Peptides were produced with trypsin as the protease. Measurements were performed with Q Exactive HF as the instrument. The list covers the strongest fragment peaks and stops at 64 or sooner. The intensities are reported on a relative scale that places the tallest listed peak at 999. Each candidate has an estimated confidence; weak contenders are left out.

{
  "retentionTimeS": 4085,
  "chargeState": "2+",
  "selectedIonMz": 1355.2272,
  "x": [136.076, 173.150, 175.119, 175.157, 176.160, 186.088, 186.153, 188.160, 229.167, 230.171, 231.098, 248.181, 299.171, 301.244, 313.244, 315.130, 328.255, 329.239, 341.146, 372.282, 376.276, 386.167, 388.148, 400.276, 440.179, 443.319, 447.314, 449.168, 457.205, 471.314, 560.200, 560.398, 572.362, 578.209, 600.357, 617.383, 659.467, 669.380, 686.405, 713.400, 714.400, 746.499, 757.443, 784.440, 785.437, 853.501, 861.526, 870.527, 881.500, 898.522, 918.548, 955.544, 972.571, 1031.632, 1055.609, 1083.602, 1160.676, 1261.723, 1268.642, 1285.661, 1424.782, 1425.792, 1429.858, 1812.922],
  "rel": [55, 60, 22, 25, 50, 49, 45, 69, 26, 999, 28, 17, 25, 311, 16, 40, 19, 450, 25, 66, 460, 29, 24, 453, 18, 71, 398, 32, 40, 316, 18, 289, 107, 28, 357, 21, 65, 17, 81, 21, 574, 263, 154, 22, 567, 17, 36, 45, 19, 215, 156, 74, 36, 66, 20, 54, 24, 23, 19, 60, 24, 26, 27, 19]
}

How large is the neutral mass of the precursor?
M = (m/z − 1.00728) × 2 = 2708.440 Da.

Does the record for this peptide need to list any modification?
Yes, namely a TMT 6/10/11-plex tag on the N-terminus and a TMT 6/10/11-plex tag on K22.

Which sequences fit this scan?
[TMT6plex]-VAAENAIGQSDYTEIGDSVLAK[TMT6plex]
Est. probability: 99%

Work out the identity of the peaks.
m/z 136.076: immonium Y
m/z 186.088: internal-NA
m/z 230.171: whole tag
m/z 231.098: internal-TE
m/z 299.171: internal-NAI
m/z 301.244: a1
m/z 315.130: internal-AEN
m/z 329.239: b1
m/z 372.282: a2
m/z 376.276: y1
m/z 386.167: internal-AAEN
m/z 388.148: internal-GQSD
m/z 400.276: b2
m/z 443.319: a3
m/z 447.314: y2
m/z 471.314: b3
m/z 560.398: y3
m/z 572.362: a4
m/z 600.357: b4
m/z 659.467: y4
m/z 686.405: a5
m/z 714.400: b5
m/z 746.499: y5
m/z 757.443: a6
m/z 785.437: b6
m/z 861.526: y6
m/z 870.527: a7
m/z 881.500: b7-NH3
m/z 898.522: b7
m/z 918.548: y7
m/z 955.544: b8
m/z 1031.632: y8
m/z 1055.609: a9
m/z 1083.602: b9
m/z 1160.676: y9
m/z 1261.723: y10
m/z 1268.642: b11-NH3
m/z 1285.661: b11
m/z 1424.782: y11
m/z 1425.792: y11 isotope

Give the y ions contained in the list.
y1, y2, y3, y4, y5, y6, y7, y8, y9, y10 and y11.